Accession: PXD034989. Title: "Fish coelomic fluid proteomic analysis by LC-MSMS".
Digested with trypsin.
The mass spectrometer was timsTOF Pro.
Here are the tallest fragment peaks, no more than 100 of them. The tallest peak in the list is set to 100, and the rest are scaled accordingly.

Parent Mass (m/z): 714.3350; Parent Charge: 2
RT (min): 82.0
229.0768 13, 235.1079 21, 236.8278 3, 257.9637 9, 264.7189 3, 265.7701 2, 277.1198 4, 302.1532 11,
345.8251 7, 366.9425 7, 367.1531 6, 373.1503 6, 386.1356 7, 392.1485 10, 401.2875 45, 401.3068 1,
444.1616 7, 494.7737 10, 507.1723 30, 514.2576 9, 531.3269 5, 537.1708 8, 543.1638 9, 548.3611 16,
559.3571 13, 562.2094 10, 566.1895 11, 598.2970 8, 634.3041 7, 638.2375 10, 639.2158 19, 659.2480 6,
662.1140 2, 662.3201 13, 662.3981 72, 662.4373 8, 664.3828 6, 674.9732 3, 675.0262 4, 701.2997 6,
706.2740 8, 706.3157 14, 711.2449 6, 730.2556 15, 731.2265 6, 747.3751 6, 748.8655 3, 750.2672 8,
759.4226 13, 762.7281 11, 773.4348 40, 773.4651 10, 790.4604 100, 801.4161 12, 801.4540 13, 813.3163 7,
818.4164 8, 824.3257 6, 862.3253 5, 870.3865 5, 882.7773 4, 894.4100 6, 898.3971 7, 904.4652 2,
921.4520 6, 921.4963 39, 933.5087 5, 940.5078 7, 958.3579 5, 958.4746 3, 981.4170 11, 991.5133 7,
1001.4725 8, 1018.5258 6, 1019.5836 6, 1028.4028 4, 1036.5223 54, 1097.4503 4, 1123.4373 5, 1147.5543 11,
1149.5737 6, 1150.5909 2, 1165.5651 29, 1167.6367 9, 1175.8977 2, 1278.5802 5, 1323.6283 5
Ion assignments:
| m/z | ion |
|---|---|
| 235.1079 | a(2) |
| 277.1198 | int. FE |
| 392.1485 | b(3) |
| 401.2875 | y(3) |
| 507.1723 | b(4) |
| 531.3269 | y(4)-NH3 |
| 548.3611 | y(4) |
| 662.3981 | y(5) |
| 773.4348 | y(6)-NH3 |
| 790.4604 | y(6) |
| 904.4652 | y(7)-NH3 |
| 921.4963 | y(7) |
| 1018.5258 | y(8)-H2O |
| 1036.5223 | y(8) |
| 1123.4373 | b(9)-NH3 |
| 1147.5543 | y(9)-H2O |
| 1165.5651 | y(9) |
Sequence: DFEDMQNFILR
Confidence in the match: almost certain
Mods: none
Chemical formula: C63H94N16O20S
Calculated monoisotopic mass: 1426.6551 Da
Share of listed intensity explained: 49%
From protein: VWFA domain-containing protein (A0A8C9XHF1)
Protein positions: 638-648
Observed mass: 1426.655 Da